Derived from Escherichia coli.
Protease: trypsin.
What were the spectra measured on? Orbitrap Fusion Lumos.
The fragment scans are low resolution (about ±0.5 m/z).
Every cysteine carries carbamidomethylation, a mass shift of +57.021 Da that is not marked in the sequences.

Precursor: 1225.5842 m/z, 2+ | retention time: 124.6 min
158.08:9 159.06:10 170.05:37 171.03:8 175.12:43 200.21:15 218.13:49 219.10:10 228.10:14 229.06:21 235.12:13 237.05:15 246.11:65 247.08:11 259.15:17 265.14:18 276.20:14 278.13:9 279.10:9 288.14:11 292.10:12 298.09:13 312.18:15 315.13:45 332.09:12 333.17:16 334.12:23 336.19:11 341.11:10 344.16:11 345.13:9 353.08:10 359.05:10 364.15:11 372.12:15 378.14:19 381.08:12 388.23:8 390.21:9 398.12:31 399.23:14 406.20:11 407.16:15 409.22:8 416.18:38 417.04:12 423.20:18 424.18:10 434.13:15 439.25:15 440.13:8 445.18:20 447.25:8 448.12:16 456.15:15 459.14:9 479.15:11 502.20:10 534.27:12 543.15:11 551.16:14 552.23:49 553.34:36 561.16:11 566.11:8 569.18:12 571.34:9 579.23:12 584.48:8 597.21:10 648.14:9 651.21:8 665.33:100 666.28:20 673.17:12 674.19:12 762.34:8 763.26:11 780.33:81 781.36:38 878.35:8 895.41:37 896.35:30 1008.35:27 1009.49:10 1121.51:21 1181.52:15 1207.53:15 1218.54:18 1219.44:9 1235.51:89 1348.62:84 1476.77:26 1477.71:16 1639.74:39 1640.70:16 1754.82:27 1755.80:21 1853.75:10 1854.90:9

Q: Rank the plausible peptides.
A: NMSTYVDYKINLLDDNQFTR
Estimated probability: 99%

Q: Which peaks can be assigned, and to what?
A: y1 = 175.12, y2 = 276.20, y3 = 423.20, y4 = 551.16, y5 = 665.33, y6 = 780.33, y7 = 895.41, y8 = 1008.35, y9 = 1121.51, y10 = 1235.51, y11 = 1348.62, y12 = 1476.77, y13 = 1639.74, y14 = 1754.82, b2 = 246.11, b3 = 333.17, b4 = 434.13, b5 = 597.21, y1-17 = 158.08, y2-17 = 259.15, y4-17 = 534.27, y6-18 = 762.34, y6-17 = 763.26, y7-17 = 878.35, y10-17 = 1218.54, b2-18 = 228.10, b2-17 = 229.06, b3-18 = 315.13, b4-18 = 416.18, b5-18 = 579.23, a2 = 218.13, a5 = 569.18, y3-17 or a4 = 406.20, y5 iso1 = 666.28, y6 iso1 = 781.36, y8 iso1 = 1009.49, y10-17 iso1 = 1219.44, y12 iso1 = 1477.71, y13 iso1 = 1640.70, y14 iso1 = 1755.80

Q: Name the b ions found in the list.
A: b2, b3, b4 and b5.

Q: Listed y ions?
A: y1, y2, y3, y4, y5, y6, y7, y8, y9, y10, y11, y12, y13 and y14.

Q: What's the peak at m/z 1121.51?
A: The m/z 1121.51 peak is y9, meaning the last 9 residues (LLDDNQFTR), charge 1+.

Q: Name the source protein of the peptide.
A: Outer membrane porin C (ompC, Q8XE41), residues 330 to 349.